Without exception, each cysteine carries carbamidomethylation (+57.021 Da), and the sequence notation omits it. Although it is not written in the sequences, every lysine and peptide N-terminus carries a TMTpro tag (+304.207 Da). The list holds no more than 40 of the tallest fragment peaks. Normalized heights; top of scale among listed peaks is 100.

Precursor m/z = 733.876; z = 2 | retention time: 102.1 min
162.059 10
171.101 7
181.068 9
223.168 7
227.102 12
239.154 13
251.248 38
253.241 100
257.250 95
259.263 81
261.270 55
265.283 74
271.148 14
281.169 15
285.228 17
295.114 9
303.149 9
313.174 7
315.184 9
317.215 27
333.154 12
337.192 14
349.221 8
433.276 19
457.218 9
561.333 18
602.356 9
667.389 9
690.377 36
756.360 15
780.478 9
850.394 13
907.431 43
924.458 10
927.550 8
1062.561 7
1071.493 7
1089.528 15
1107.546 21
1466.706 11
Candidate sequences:
1) QQECGISVLE: 0.99
PTMs: only the fixed ones; Elemental formula: C55[13C]7H104N14[15N]2O22S; Calculated mass: 1465.7407 Da; Cleavages seen: 5 of 9; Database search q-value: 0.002; Measured neutral mass: 1465.737 Da
Peak assignments:
907.43: b5
690.38: b3
1107.55: b7
433.28: b1
561.33: b2
1089.53: b7-H2O

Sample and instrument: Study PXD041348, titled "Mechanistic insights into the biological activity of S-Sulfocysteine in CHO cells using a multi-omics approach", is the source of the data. Sample species: Cricetulus griseus. Sample details: run type: fraction series; strain: CHO-K1 GS; material: cells; extract: tryptic peptides, high pH reversed-phase fraction; fraction: fraction 1. Peptides were produced with trypsin as the protease. What were the spectra measured on? timsTOF Pro.